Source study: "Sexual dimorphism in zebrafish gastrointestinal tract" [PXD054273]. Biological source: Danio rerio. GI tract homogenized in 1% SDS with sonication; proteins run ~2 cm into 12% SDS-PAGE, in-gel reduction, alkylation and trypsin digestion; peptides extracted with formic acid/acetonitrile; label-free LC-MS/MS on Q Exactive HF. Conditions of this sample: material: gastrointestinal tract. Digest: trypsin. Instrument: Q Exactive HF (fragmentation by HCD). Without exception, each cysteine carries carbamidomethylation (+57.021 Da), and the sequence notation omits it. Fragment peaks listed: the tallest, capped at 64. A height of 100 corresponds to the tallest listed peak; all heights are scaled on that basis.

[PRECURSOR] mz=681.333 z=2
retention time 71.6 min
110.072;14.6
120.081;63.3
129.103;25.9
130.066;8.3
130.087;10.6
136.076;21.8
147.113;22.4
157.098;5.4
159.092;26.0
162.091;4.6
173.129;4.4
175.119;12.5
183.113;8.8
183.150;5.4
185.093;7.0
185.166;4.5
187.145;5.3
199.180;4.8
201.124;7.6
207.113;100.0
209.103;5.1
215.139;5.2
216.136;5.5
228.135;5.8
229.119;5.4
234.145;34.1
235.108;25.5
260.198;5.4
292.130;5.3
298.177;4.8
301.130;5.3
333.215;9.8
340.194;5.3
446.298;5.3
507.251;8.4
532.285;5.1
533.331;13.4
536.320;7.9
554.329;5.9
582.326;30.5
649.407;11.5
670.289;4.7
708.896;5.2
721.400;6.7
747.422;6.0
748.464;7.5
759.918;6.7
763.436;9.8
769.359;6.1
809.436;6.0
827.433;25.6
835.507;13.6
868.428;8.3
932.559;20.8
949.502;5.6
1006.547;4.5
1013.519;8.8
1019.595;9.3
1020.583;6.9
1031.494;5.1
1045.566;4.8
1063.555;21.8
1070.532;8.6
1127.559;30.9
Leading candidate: SFGGWM(+15.99)FSLVSK
Assignment confidence: 0.99
Mods: oxidation on M6
Formula: C64H92N14O17S
Matched intensity: 59%
Bonds covered: 9 of 11
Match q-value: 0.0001
Protein's organism: Danio rerio
Measured neutral mass: 1360.651 Da
Marked peaks: 120.081 [immonium F], 129.103 [y1-H2O], 130.087 [y1-NH3], 147.113 [y1], 159.092 [immonium W], 173.129 [internal-SL-CO], 183.113 [internal-SL-H2O], 201.124 [internal-SL], 207.113 [a2], 216.136 [y2-H2O], 234.145 [y2], 235.108 [b2], 292.130 [b3], 301.130 [internal-GGW], 333.215 [y3], 446.298 [y4], 533.331 [y5], 763.436 [y7-CH4SO], 827.433 [y7], 1013.519 [y8], 1063.555 [y10-CH4SO], 1070.532 [y9], 1127.559 [y10]